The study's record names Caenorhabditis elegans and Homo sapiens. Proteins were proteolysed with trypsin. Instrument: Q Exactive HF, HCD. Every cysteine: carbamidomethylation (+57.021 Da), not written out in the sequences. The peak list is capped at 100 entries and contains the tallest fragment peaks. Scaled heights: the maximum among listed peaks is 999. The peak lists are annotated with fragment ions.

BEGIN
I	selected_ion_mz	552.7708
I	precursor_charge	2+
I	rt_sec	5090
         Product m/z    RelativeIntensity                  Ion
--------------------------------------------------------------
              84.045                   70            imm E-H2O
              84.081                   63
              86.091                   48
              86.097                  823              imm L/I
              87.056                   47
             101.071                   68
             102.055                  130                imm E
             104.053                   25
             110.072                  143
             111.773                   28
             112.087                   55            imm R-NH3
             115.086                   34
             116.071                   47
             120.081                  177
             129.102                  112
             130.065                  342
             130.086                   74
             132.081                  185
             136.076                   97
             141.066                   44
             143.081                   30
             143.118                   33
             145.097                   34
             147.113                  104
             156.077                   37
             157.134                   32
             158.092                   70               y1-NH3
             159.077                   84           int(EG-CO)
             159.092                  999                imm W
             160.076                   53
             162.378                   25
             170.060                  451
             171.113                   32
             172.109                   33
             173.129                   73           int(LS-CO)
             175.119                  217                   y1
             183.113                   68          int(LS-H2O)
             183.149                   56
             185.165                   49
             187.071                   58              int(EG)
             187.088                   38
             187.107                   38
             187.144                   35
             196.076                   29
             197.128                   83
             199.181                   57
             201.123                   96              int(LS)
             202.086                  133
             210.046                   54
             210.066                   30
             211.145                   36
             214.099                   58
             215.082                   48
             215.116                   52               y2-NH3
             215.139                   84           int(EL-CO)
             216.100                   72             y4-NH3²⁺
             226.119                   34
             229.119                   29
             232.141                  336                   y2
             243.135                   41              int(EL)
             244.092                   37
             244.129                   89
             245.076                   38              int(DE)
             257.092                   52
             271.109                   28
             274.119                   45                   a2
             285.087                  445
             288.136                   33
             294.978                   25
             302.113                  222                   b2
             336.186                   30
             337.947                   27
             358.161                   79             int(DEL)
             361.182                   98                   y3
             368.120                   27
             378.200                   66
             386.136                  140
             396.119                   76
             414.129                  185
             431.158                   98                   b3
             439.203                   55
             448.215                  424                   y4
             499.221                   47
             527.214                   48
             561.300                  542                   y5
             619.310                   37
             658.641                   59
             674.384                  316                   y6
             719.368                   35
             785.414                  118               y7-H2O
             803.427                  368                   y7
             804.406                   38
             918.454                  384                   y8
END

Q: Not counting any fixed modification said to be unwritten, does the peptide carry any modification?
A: None.

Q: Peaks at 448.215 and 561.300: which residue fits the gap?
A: Peak-to-peak difference 113.085; matches leucine or isoleucine (L/I), residue mass 113.084.

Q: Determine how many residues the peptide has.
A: 9 residues long.

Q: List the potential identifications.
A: WDELLSEGR
Estimated confidence: 99%

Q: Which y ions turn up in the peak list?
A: y1, y2, y3, y4, y5, y6, y7 and y8.

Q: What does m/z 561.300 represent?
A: m/z 561.300 = y5; the last 5 residues (LSEGR), charge 1+.

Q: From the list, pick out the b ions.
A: b2 and b3.

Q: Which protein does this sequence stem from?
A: Cytochrome oxidase c subunit VIb (cox-6b, Q9BL34, Caenorhabditis elegans), residues 106 to 114.